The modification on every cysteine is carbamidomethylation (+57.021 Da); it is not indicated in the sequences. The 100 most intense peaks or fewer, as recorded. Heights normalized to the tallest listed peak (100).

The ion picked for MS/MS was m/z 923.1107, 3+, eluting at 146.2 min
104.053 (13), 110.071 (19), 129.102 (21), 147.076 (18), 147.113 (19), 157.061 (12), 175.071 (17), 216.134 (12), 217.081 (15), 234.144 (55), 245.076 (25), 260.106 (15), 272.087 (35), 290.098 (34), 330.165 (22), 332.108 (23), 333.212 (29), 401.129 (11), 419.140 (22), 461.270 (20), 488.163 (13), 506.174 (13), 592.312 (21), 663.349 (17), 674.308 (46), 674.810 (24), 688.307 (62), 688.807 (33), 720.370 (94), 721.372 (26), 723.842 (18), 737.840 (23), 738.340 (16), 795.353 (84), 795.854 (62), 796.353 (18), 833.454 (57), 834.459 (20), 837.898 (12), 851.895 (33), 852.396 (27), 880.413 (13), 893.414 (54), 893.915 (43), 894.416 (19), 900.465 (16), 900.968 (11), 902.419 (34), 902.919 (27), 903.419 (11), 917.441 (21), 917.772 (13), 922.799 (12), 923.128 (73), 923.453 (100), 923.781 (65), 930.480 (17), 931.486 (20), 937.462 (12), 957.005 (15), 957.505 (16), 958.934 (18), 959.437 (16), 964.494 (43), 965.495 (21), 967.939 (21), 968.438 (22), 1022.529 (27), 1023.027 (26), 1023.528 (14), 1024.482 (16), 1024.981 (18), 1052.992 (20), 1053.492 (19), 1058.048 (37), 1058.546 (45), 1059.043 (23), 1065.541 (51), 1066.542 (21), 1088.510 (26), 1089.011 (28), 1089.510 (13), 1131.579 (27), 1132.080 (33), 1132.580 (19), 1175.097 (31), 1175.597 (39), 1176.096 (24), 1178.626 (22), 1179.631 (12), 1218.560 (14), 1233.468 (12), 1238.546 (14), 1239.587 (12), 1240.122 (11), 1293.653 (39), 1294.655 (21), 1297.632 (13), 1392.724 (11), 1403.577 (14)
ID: SSDESFAMIRGGHVDLTMLGAMQVSK
P(correct): 0.99
Modifications: none | Molecular formula: C116H191N33O39S3 | Calculated mass: 2766.3139 Da | Backbone bonds with an ion: 22 of 25 | Source protein: Succinyl-CoA:3-ketoacid coenzyme A transferase 1, mitochondrial (OXCT1, P55809) | Position in protein: 381-406 | Taxon: Homo sapiens | Cleavage: one end was not made by the enzyme
Labelled peaks:
  104.053 imm(M)
  110.071 imm(H)
  129.102 y1-H2O
  147.076 a2
  147.113 y1
  157.061 b2-H2O
  175.071 b2
  216.134 y2-H2O
  217.081 internal ES
  234.144 y2
  245.076 internal DE
  260.106 internal MQ
  272.087 b3-H2O
  290.098 b3
  330.165 internal DLT
  332.108 internal SDE
  333.212 y3
  401.129 b4-H2O
  419.140 b4
  461.270 y4
  488.163 b5-H2O
  506.174 b5
  592.312 y5
  663.349 y6
  688.307 b13²⁺
  688.807 b13²⁺+i
  720.370 y7
  721.372 y7+i
  737.840 b14²⁺
  738.340 b14²⁺+i
  795.353 b15²⁺
  795.854 b15²⁺+i
  796.353 b15²⁺+2i
  833.454 y8
  834.459 y8+i
  851.895 b16²⁺
  852.396 b16²⁺+i
  893.414 b17-H2O²⁺
  893.915 b17-H2O²⁺+i
  894.416 b17-H2O²⁺+2i
  900.465 y17²⁺
  900.968 y17²⁺+i
  902.419 b17²⁺
  902.919 b17²⁺+i
  903.419 b17²⁺+2i
  917.441 prec-NH3³⁺
  917.772 prec-NH3³⁺+i
  957.005 y18²⁺
  957.505 y18²⁺+i
  958.934 b18-H2O²⁺
  959.437 b18-H2O²⁺+i
  964.494 y9
  965.495 y9+i
  967.939 b18²⁺
  968.438 b18²⁺+i
  1022.529 y19²⁺
  1023.027 y19²⁺+i
  1023.528 y19²⁺+2i
  1024.482 b19²⁺
  1024.981 b19²⁺+i
  1052.992 b20²⁺
  1053.492 b20²⁺+i
  1058.048 y20²⁺
  1058.546 y20²⁺+i
  1059.043 y20²⁺+2i
  1065.541 y10
  1066.542 y10+i
  1088.510 b21²⁺
  1089.011 b21²⁺+i
  1089.510 b21²⁺+2i
  1131.579 y21²⁺
  1132.080 y21²⁺+i
  1132.580 y21²⁺+2i
  1175.097 y22²⁺
  1175.597 y22²⁺+i
  1176.096 y22²⁺+2i
  1178.626 y11
  1179.631 y11+i
  1238.546 b12
  1293.653 y12
  1294.655 y12+i
  1392.724 y13

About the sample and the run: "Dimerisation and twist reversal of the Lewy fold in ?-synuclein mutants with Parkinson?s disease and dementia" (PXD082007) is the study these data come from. Sampled organism(s): Homo sapiens. Recorded for this sample: material: brain; extract: sarkosyl-insoluble fraction; method: label-free LC-MS/MS, Q Exactive Plus. The sample was digested using trypsin. Peptide fragmentation: HCD.